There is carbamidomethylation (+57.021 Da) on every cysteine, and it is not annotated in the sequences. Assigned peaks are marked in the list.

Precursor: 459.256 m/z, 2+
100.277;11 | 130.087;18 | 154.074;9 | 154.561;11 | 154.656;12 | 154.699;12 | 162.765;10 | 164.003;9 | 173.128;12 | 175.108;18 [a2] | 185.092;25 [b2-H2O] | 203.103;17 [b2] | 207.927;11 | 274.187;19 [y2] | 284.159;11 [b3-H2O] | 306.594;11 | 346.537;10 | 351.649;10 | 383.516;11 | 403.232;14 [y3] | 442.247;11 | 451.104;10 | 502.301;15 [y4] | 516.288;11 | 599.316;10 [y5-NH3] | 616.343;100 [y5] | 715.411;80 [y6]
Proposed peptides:
1. TTVNVEVR - 99%
Modifications: none
Molecular formula: C38H68N12O14
Explained intensity: 62%
Neutral mass: 916.497 Da
Residues the ladder does not order: V7-R8

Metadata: Peptides were generated by digestion with trypsin. Tandem mass spectra were obtained on Q Exactive by means of HCD fragmentation.